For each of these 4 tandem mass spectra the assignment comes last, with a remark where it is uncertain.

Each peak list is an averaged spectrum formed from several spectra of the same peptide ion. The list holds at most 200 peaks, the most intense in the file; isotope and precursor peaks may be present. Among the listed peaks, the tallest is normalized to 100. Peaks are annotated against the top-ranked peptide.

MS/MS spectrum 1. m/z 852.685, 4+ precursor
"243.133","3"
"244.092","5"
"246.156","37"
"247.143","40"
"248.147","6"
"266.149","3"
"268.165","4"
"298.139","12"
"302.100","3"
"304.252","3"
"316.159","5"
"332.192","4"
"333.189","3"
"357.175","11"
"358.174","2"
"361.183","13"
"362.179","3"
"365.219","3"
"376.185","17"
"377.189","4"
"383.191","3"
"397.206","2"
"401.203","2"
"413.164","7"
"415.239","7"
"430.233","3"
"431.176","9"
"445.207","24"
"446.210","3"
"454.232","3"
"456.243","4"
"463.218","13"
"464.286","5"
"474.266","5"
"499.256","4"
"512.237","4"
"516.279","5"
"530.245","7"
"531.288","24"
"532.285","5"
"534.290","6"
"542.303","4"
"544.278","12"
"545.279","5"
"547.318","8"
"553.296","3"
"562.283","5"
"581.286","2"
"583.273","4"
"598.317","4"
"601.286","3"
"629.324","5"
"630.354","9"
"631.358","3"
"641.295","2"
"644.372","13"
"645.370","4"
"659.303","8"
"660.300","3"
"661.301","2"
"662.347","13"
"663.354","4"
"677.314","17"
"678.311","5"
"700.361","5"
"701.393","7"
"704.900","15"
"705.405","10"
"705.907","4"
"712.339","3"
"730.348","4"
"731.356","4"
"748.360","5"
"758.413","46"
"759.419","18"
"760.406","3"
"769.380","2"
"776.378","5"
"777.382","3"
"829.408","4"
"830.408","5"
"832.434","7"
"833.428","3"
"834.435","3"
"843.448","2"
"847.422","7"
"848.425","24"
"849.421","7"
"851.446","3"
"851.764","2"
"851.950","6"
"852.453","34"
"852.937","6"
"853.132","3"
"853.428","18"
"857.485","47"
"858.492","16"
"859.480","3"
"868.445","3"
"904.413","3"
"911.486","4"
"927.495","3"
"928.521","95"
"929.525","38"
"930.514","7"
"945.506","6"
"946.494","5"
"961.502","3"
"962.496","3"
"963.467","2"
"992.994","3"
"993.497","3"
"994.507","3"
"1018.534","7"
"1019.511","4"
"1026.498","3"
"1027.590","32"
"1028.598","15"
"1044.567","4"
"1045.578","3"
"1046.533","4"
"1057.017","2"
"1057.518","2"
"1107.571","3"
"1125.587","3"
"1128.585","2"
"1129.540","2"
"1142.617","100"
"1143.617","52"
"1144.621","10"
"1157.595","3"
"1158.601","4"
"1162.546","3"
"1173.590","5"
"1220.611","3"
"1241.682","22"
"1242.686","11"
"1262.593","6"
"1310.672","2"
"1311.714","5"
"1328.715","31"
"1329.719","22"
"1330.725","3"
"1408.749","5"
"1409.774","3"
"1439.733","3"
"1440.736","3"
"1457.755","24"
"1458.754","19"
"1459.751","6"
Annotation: y4 332.192 | y7 +GLQ 630.354 | y8 +A 701.393 | y9 +M 832.434 | y10 +L 945.506 | y11 +V 1044.567 | y15^2 704.900 | b2 +NE 244.092 | b3 +L 357.175 | b4 +V 456.243 | b6 +AA 598.317 | y16-NH3^2 760.406 | b6-NH3 581.286 | b7-NH3 712.339 | prec-NH3^4 848.425 | int. PPA 266.149 | int. PAV 268.165 | int. PPAV 365.219 | int. VLMA 415.239 | int. PPAVV 464.286 | b3+i 358.174 | y7+i 631.358 | y15^2+i 705.405 | y15^2+2i 705.907 | y9+i 833.428 | y10+i 946.494 | y11+i 1045.578
Rank 1: NELVAAMGEEN[Deamidated]QTLN[Deamidated]LAAQPPAVVLMAGLQGAGK
Chance of being right: 90%
Theoretical neutral mass: 3406.7112 Da

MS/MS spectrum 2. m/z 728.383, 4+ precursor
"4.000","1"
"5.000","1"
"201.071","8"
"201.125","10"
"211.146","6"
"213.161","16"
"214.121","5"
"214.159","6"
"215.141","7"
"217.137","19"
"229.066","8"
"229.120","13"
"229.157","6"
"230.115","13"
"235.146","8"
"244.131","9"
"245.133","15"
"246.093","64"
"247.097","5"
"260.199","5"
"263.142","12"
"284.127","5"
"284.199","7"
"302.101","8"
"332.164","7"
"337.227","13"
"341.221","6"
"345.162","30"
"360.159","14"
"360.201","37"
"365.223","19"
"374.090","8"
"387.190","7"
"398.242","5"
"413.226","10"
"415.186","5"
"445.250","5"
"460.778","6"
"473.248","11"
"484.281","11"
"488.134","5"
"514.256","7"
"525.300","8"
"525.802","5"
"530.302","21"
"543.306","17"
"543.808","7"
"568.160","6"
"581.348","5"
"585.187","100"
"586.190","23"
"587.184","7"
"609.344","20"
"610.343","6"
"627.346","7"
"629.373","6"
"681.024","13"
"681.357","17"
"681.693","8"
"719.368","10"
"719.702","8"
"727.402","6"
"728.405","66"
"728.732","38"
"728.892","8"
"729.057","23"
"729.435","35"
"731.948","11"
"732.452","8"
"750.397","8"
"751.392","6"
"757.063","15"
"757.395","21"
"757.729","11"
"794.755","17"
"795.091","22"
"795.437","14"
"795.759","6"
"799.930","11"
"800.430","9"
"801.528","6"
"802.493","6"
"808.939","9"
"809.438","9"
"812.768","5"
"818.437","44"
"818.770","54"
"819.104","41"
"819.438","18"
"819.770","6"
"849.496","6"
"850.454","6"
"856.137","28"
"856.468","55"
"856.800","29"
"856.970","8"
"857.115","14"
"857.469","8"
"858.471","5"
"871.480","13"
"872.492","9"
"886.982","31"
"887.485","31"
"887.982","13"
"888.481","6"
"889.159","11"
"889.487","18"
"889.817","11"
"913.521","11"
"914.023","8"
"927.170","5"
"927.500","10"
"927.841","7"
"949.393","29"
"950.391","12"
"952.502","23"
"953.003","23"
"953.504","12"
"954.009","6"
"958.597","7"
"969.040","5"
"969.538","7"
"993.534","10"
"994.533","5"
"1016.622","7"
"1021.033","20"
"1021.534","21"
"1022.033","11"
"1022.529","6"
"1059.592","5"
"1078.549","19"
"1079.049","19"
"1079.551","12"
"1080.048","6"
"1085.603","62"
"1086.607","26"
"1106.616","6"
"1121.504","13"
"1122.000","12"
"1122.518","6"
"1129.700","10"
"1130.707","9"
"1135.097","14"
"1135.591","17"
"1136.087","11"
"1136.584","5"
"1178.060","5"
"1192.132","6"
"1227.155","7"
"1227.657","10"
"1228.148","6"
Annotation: y7^2 460.778 | y8^2 +E 525.300 | y12^2 808.939 | y14^2 +GV 886.982 | y15^2 +M 952.502 | y16^2 +H 1021.033 | y16^3 681.024 | y17^2 +N[Deamidated] 1078.549 | y17^3 719.368 | y18^2 +L 1135.097 | y18^3 757.063 | y19^3 +I 794.755 | y20^2 +A 1227.155 | y20^3 818.437 | y21^3 +I 856.137 | y22^3 +V 889.159 | y23^3 +N 927.170 | b2 +MN 246.093 | b3 +V 345.162 | y12-H2O^2 799.930 | b2-NH3 229.066 | int. VIA 284.199 | int. KEE 387.190 | int. NVIA 398.242 | b2+i 247.097 | y8^2+i 525.802 | y16^3+i 681.357 | y16^3+2i 681.693 | y17^3+i 719.702 | y18^3+i 757.395 | y18^3+2i 757.729 | y19^3+i 795.091 | y19^3+2i 795.437 | y19^3+3i 795.759 | y12-H2O^2+i 800.430 | y12^2+i 809.438 | y20^3+i 818.770 | y20^3+2i 819.104 | y20^3+3i 819.438 | y21^3+i 856.468 | y21^3+2i 856.800 | y14^2+i 887.485 | y14^2+2i 887.982 | y14^2+3i 888.481 | y22^3+i 889.487 | y22^3+2i 889.817 | y23^3+i 927.500 | y23^3+2i 927.841 | y15^2+i 953.003 | y15^2+2i 953.504 | y15^2+3i 954.009 | y16^2+i 1021.534 | y16^2+2i 1022.033 | y16^2+3i 1022.529 | y17^2+i 1079.049 | y17^2+2i 1079.551 | y17^2+3i 1080.048 | y18^2+i 1135.591 | y18^2+2i 1136.087 | y18^2+3i 1136.584 | y20^2+i 1227.657 | y20^2+2i 1228.148
Rank 1: MNVIAILN[Deamidated]HMGVYFKEEPIRELHR
Chance of being right: 99%
Theoretical neutral mass: 2909.5044 Da

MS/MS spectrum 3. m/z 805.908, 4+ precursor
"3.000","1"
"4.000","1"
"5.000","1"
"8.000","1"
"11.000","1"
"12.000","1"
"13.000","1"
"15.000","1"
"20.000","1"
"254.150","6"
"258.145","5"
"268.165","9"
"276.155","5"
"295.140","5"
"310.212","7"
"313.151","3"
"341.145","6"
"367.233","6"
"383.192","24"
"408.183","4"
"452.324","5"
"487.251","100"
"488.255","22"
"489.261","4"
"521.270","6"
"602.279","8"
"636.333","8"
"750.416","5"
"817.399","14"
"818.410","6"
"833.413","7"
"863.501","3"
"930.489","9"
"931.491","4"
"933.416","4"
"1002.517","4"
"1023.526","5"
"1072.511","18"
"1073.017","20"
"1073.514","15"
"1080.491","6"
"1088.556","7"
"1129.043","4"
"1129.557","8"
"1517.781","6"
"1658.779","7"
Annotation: y2 +EK 276.155 | y4 +PN 487.251 | y5 +D 602.279 | y7 +SK 817.399 | y8 +L 930.489 | y10 +SA 1088.556 | y14 1517.781 | y19^2 1072.511 | y28^3 1002.517 | b3 +NTP 313.151 | y2-H2O 258.145 | b3-H2O 295.140 | b9-H2O 833.413 | int. GPV 254.150 | int. PIG 268.165 | int. PVL 310.212 | int. PNE 341.145 | int. GPVL 367.233 | int. PIGD 383.192 | y4+i 488.255 | y4+2i 489.261 | y7+i 818.410 | y8+i 931.491 | y19^2+i 1073.017 | y19^2+2i 1073.514
Rank 1: NTPIGDGPVLLPDNHYLSTQSALSKDPNEK
Chance of being right: 90%
Theoretical neutral mass: 3219.6048 Da

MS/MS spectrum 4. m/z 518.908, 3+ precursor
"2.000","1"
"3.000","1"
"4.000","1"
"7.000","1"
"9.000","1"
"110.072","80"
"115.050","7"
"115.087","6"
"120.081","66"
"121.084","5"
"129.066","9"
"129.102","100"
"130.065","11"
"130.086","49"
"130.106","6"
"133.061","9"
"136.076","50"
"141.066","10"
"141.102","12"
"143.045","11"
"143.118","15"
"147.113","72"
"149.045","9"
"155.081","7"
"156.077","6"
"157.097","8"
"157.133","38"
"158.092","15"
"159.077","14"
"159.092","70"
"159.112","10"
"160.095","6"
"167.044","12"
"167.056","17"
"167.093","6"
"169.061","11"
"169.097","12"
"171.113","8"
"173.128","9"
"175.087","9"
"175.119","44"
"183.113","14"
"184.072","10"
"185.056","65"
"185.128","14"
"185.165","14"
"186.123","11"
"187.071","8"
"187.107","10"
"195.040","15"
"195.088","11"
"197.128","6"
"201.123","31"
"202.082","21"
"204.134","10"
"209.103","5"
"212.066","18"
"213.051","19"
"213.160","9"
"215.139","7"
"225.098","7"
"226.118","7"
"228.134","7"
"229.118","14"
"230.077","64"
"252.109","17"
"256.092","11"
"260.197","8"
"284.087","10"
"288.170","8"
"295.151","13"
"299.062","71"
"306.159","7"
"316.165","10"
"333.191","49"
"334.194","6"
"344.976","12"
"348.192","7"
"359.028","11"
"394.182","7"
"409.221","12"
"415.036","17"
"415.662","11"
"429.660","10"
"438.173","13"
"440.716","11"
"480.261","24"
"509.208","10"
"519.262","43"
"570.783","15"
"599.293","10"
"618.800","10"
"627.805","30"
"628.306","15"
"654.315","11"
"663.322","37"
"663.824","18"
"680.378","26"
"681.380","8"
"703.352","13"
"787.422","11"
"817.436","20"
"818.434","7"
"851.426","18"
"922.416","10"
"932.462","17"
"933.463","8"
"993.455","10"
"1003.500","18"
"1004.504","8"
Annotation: y1 +K 147.113 | y2 +W 333.191 | y3 +F 480.261 | y5 +SL 680.378 | y6 +H 817.436 | y6^2 409.221 | y7 +N[Deamidated] 932.462 | y8 +A 1003.500 | y9^2 +H 570.783 | y10^2 +G 599.293 | y11^2 +G 627.805 | y12^2 +A 663.322 | b2 +NN[Deamidated] 230.077 | b9^2 438.173 | y1-H2O 129.102 | y1-NH3 130.086 | y2-NH3 316.165 | y11-H2O^2 618.800 | y12-H2O^2 654.315 | b2-H2O 212.066 | b2-NH3 213.051 | b3-NH3 284.087 | b9-NH3^2 429.660 | a2 202.082 | int. GG 115.050 | int. AG 129.066 | int. N[Deamidated]A-CO 159.077 | int. GH-CO 167.093 | int. SL-CO 173.128 | int. SL-H2O 183.113 | int. N[Deamidated]A 187.071 | int. GH 195.088 | int. SL 201.123 | int. HA 209.103 | int. HS 225.098 | int. GGH 252.109 | int. SLF 348.192 | immonium H 110.072 | immonium F 120.081 | immonium W 159.092 | immonium F+i 121.084 | y1-H2O+i 130.106 | immonium W+i 160.095 | y2+i 334.194 | y11^2+i 628.306 | y12^2+i 663.824 | y5+i 681.380 | y6+i 818.434 | y7+i 933.463 | y8+i 1004.504
Rank 1: NN[Deamidated]AGGHAN[Deamidated]HSLFWK
Chance of being right: 50%
Other candidates: N[Deamidated]NAGGHAN[Deamidated]HSLFWK, probability 45%
These differ only in where the modification sits.

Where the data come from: Taxonomy: Escherichia coli. Fragmented by HCD.